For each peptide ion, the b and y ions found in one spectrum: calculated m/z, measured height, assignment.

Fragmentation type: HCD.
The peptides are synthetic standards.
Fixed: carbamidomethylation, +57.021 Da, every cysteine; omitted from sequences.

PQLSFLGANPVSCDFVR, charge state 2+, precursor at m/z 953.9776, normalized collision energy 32
175.119,100 [y1]
226.119,910 [b2]
274.187,30 [y2]
339.203,350 [b3]
421.256,200 [y3]
426.235,170 [b4]
536.283,40 [y4]
573.303,130 [b5]
686.387,80 [b6]
696.313,60 [y5]
743.409,30 [b7]
783.345,160 [y6]
814.446,30 [b8]
882.414,40 [y7]
928.489,60 [b9]
979.467,740 [y8]
1093.510,340 [y9]
1164.547,210 [y10]
1221.568,1000 [y11]
1334.652,470 [y12]
1481.721,230 [y13]
1568.753,340 [y14]
1681.837,290 [y15]

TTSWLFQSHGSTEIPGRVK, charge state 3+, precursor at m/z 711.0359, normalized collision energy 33
147.113,60 [y1]
203.103,240 [b2]
246.181,10 [y2]
278.682,120 [y5^2+]
290.135,20 [b3]
459.304,20 [y4]
556.357,1000 [y5]
590.825,140 [y11^2+]
634.341,150 [y12^2+]
669.441,140 [y6]
698.371,140 [y13^2+]
771.905,570 [y14^2+]
798.483,70 [y7]
828.447,540 [y15^2+]
899.531,80 [y8]
921.487,240 [y16^2+]
965.003,470 [y17^2+]
986.563,90 [y9]
1043.584,300 [y10]
1180.643,120 [y11]
1267.675,130 [y12]
1395.734,30 [y13]

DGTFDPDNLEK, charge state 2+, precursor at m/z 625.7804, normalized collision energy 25
147.113,60 [y1]
173.056,60 [b2]
274.103,400 [b3]
276.155,60 [y2]
358.185,50 [y6^2+]
389.239,30 [y3]
415.698,10 [y7^2+]
421.172,40 [b4]
489.232,50 [y8^2+]
503.282,50 [y4]
536.199,120 [b5]
539.756,50 [y9^2+]
618.309,30 [y5]
715.362,1000 [y6]
830.389,570 [y7]
975.405,10 [b9]
977.457,390 [y8]
1078.505,20 [y9]

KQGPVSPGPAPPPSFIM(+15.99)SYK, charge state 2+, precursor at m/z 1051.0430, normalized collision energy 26
147.113,30 [y1]
310.176,40 [y2]
397.208,130 [y3]
510.303,270 [b5]
544.244,150 [y4]
597.336,770 [b6]
657.328,40 [y5]
751.410,140 [b8]
752.879,160 [y14^2+]
796.395,40 [y15^2+]
852.943,40 [b17^2+]
894.455,50 [y17^2+]
896.459,90 [b18^2+]
919.500,1000 [b10]
922.966,590 [y18^2+]
977.990,240 [b19^2+]
986.995,380 [y19^2+]
1016.552,50 [b11]
1085.534,130 [y9]
1182.586,820 [y10]
1350.676,50 [y12]
1407.698,50 [y13]
1504.750,360 [y14]
1591.782,40 [y15]

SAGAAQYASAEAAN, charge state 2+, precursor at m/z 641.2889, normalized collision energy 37
133.061,1000 [y1]
159.076,160 [b2]
204.098,230 [y2]
216.098,200 [b3]
275.135,40 [y3]
287.135,140 [b4]
358.172,120 [b5]
404.178,20 [y4]
486.231,80 [b6]
633.284,20 [y7]
649.294,100 [b7]
720.331,80 [b8]
807.363,30 [b9]
878.400,30 [b10]
1007.443,40 [b11]

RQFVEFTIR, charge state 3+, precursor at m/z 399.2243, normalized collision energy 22
175.119,110 [y1]
195.129,40 [y3^2+]
216.621,50 [b3^2+]
266.156,80 [b4^2+]
268.663,130 [y4^2+]
285.167,240 [b2]
288.203,140 [y2]
330.677,30 [b5^2+]
382.719,10 [y6^2+]
389.251,430 [y3]
432.235,1000 [b3]
531.304,540 [b4]
536.319,760 [y4]
660.346,410 [b5]
665.362,640 [y5]
764.430,20 [y6]
807.415,40 [b6]

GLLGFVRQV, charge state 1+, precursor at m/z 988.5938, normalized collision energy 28
246.145,100 [y2]
341.218,80 [b4]
402.246,100 [y3]
488.287,260 [b5]
501.314,80 [y4]
587.355,220 [b6]
648.383,40 [y5]
705.404,80 [y6]
743.456,1000 [b7]
871.515,280 [b8]

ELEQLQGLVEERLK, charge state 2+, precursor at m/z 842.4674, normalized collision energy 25
500.235,250 [b4]
613.319,250 [b5]
656.883,250 [y11^2+]
674.383,500 [y5]
721.404,750 [y12^2+]
773.452,500 [y6]
943.557,1000 [y8]
1071.616,750 [y9]
1184.700,250 [y10]

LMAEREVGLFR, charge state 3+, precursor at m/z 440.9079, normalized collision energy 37
175.119,540 [y1]
218.139,30 [y3^2+]
245.132,30 [b2]
322.187,100 [y2]
435.271,10 [y3]
438.756,160 [y7^2+]
492.293,310 [y4]
503.277,60 [y8^2+]
538.796,1000 [y9^2+]
591.361,220 [y5]
604.316,750 [y10^2+]
720.404,240 [y6]
886.445,110 [b8]

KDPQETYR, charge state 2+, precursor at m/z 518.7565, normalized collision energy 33
175.119,170 [y1]
244.129,140 [b2]
338.182,20 [y2]
397.196,470 [y6^2+]
439.230,50 [y3]
454.709,30 [y7^2+]
469.241,20 [b4]
568.273,120 [y4]
696.331,90 [y5]
793.384,1000 [y6]
908.411,230 [y7]

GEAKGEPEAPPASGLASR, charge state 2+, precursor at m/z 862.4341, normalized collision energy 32
175.119,30 [y1]
187.071,100 [b2]
258.108,50 [b3]
262.151,20 [y2]
333.188,10 [y3]
386.203,80 [b4]
428.238,30 [y9^2+]
443.225,90 [b5]
503.294,20 [y5]
572.267,320 [b6]
576.804,30 [y12^2+]
590.326,30 [y6]
661.363,10 [y7]
669.320,10 [b7]
733.884,80 [y15^2+]
758.416,70 [y8]
769.402,60 [y16^2+]
798.363,30 [b8]
855.468,570 [y9]
869.400,90 [b9]
926.505,180 [y10]
1055.548,50 [y11]
1152.601,1000 [y12]
1281.643,70 [y13]
1338.665,280 [y14]

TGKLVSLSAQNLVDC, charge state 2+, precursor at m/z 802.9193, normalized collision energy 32
159.076,40 [b2]
179.048,710 [y1]
287.171,140 [b3]
294.075,1000 [y2]
393.144,120 [y3]
393.740,10 [b8^2+]
400.255,250 [b4]
429.258,10 [b9^2+]
493.287,70 [b10^2+]
499.324,480 [b5]
506.228,30 [y4]
550.309,200 [b11^2+]
586.356,110 [b6]
606.851,140 [b12^2+]
620.271,20 [y5]
699.440,210 [b7]
748.329,20 [y6]
786.472,80 [b8]
857.509,80 [b9]
985.568,100 [b10]
1099.611,150 [b11]
1212.695,110 [b12]
1311.763,60 [b13]
1426.790,30 [b14]

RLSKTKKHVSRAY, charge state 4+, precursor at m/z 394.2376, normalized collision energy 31
182.081,60 [y1]
253.118,30 [y2]
270.192,170 [b2]
293.687,60 [b5^2+]
298.164,90 [y5^2+]
327.210,80 [b8^3+]
357.224,250 [b3]
357.735,40 [b6^2+]
360.233,90 [b9^3+]
363.877,150 [y9^3+]
366.693,330 [y6^2+]
409.219,60 [y3]
421.782,110 [b7^2+]
430.741,100 [y7^2+]
464.956,30 [b12^3+]
473.281,40 [y12^3+]
485.319,340 [b4]
490.312,150 [b8^2+]
494.788,270 [y8^2+]
496.251,1000 [y4]
545.312,350 [y9^2+]
595.320,550 [y5]
652.875,40 [y11^2+]
714.462,50 [b6]
732.379,260 [y6]
860.474,90 [y7]